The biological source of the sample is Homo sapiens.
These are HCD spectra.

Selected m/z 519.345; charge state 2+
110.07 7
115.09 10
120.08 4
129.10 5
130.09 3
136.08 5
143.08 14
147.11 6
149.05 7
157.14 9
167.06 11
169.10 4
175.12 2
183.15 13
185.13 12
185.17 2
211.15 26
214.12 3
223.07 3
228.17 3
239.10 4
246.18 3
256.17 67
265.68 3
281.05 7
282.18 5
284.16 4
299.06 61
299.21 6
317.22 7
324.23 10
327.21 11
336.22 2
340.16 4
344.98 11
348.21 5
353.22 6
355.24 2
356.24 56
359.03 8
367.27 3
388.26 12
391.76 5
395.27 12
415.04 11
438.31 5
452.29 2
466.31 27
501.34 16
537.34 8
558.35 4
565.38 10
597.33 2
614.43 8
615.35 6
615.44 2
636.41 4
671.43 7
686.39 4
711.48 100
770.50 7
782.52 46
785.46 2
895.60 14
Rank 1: AAIAPIIAAVK
Match probability: 0.99
Modified residues: none; Theoretical neutral mass: 1036.6645 Da; Matched intensity: 72%; Bond coverage: 9 of 10; Protein's organism: Homo sapiens; Precursor neutral mass: 1036.675 Da; Residues the ladder does not order: none
Ion assignments:
ion	m/z
y7	711.48
b3	256.17
y7²⁺	356.24
y8	782.52
int PIIAA	466.31
int PI	211.15
y5	501.34
b2	143.08
y9	895.60
int PI-CO	183.15
int IAPI	395.27
int AI	185.13
y4	388.26
b4	327.21
a2	115.09
int PIIAAV	565.38
int PII	324.23
int AI-CO	157.14
y6	614.43
b6	537.34
y3	317.22
int AIAP	353.22
y1	147.11
y3-H2O	299.21
int IAP	282.18
y8²⁺	391.76
y1-H2O	129.10
int AP	169.10
a3	228.17
y1-NH3	130.09
y2	246.18
int IAAV	355.24